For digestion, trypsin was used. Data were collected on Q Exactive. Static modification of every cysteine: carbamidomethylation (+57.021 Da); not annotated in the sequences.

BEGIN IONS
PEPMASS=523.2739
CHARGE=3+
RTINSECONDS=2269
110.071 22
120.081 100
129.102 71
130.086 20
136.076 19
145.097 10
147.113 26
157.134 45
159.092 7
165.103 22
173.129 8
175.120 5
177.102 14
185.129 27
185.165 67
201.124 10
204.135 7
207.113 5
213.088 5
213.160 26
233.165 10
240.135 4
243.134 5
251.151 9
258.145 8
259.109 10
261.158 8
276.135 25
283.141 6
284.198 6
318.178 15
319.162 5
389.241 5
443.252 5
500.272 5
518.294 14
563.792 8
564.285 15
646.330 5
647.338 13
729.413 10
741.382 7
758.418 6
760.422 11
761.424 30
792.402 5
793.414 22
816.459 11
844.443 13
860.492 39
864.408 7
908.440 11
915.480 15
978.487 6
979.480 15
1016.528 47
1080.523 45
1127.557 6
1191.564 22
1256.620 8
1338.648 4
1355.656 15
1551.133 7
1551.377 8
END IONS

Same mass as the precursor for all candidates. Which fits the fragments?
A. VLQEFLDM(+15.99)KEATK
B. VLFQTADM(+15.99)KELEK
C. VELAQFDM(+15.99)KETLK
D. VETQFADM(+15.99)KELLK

Select B (VLFQTADM(+15.99)KELEK). The matched b and y ions number 3 for A, 8 for B, 1 for C and 1 for D.

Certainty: 0.99
Fragment assignments: 120.081 -> imm. F | 129.102 -> y1-H2O | 130.086 -> y1-NH3 | 147.113 -> y1 | 185.165 -> a2 | 213.160 -> b2 | 258.145 -> y2-H2O | 389.241 -> y3 | 500.272 -> y4-H2O | 729.413 -> y6-CH4SO | 793.414 -> y6 | 844.443 -> y7-CH4SO | 908.440 -> y7 | 915.480 -> y8-CH4SO | 979.480 -> y8 | 1016.528 -> y9-CH4SO | 1080.523 -> y9 | 1191.564 -> y10-NH3 | 1355.656 -> y11
Likely also present: AIVLETVGNK, charge 2, m/z 522.31; its peaks: 185.129 -> b2 | 261.158 -> y2 | 284.198 -> b3 | 318.178 -> y3 | 518.294 -> y5 | 647.338 -> y6 | 760.422 -> y7